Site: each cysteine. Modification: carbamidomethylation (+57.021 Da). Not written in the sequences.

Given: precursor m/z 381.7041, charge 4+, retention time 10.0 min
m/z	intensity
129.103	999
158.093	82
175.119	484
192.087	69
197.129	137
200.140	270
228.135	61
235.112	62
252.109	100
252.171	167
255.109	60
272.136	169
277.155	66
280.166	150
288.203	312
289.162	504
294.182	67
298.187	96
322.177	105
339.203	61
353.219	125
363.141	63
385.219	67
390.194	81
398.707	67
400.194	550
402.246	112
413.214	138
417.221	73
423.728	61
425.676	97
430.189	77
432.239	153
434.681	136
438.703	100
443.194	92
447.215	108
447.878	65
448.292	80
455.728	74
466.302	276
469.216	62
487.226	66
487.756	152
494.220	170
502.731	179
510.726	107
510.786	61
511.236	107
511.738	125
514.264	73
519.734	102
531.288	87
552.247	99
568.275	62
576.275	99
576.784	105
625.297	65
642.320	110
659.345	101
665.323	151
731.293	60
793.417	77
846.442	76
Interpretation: NIKLGIHEDSQNR (98%)
Mods: none | Mass error: +1.4 ppm | Order not shown by the fragments: N1-I2, L4-I6, H7-S10
Assigned peaks:
ion	m/z
y1+	175.119
y2+	289.162
y3+	417.221
y7++	443.194
y10+++	390.194
b2+	228.135
y1-NH3+	158.093
y2-NH3+	272.136
y3-NH3+	400.194
y4-NH3+	487.226
y6-NH3+	731.293
y7-NH3++	434.681
y9-NH3++	519.734
y10-NH3++	576.275
b3-NH3+	339.203
a2+	200.140

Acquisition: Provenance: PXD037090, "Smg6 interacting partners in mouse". The biological material was derived from Mus musculus. Sample details: material: chromatoid body from testis; genotype: Smg6 germ-cell conditional knockout (Ngn3-Cre); extract: DDX4 immunoprecipitation (chromatoid body isolation). The protease here was trypsin. Spectra were acquired by HCD fragmentation; the instrument was LTQ Orbitrap Elite.